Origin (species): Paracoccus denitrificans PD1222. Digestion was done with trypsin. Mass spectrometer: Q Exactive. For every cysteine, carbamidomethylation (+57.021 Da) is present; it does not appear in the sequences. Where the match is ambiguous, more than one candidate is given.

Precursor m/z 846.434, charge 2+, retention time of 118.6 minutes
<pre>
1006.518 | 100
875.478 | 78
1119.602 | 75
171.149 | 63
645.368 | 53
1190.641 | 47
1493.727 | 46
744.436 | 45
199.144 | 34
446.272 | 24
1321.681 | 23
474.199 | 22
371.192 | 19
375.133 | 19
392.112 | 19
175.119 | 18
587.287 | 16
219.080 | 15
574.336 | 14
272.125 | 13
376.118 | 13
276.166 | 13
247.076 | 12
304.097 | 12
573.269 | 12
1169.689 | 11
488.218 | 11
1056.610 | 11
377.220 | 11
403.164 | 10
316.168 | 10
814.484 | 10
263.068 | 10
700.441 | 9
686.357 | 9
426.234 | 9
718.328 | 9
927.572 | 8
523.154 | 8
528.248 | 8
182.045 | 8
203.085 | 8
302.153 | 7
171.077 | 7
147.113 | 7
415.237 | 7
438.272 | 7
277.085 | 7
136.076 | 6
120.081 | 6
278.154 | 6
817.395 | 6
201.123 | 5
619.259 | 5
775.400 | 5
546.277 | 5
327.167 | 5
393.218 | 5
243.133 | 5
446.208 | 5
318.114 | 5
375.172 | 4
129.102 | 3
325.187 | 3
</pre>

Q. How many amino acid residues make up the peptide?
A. 16 residues in total.

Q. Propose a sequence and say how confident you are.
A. VVGDMALMMVAQGLTR
Confidence in the match: confident, 99%
Other contenders: none

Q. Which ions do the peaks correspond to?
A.
171.15: a2
175.12: y1
199.14: b2
203.09: internal MA
219.08: internal DM-CO
247.08: internal DM
272.13: internal VGD
276.17: y2
302.15: internal MVA
304.10: internal GDM
316.17: internal MAL
318.11: internal DMA
371.19: b4
375.13: internal GDMA
403.16: internal VGDM
446.27: y4
573.27: b6
574.34: y5
645.37: y6
686.36: b7
744.44: y7
817.40: b8
875.48: y8
1006.52: y9
1119.60: y10
1190.64: y11
1321.68: y12
1493.73: y14

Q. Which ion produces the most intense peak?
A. Identity of m/z 1006.518: y9 - the last 9 residues (MMVAQGLTR), charge 1+.

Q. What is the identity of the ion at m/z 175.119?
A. It is y1 at m/z 175.119: the last residue (R), charge 1+.

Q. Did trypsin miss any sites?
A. The peptide contains none.

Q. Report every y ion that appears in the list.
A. y1, y2, y4, y5, y6, y7, y8, y9, y10, y11, y12 and y14.